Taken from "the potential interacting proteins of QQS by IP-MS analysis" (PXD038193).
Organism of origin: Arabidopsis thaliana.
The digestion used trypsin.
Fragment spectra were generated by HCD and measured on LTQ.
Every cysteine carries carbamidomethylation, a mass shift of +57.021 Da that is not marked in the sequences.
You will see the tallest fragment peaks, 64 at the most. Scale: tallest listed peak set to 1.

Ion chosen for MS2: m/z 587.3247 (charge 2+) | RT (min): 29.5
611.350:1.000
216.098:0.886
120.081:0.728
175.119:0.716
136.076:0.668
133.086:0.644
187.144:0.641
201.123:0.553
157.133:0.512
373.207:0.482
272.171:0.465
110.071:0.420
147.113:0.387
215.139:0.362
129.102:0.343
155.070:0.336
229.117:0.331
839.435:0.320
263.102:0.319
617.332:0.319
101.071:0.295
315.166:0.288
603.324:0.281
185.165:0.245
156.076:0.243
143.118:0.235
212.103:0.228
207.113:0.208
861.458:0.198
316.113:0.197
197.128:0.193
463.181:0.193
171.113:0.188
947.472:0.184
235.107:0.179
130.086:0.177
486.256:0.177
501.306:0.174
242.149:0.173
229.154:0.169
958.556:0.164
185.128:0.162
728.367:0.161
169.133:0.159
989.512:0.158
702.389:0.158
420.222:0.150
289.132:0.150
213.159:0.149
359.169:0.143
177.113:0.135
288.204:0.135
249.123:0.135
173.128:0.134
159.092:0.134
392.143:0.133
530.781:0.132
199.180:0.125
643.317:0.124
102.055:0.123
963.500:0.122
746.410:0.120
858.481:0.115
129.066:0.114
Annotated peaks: 101.071 imm Q, 157.133 a2, 159.092 imm W, 175.119 y1, 185.128 b2, 288.204 y2, 486.256 y8-H2O++, 861.458 y7, 989.512 y8
Rank 1: AIQTTNAWLR
Match confidence: 45%
Lower-ranked matches: none close
Precursor neutral mass: 1172.635 Da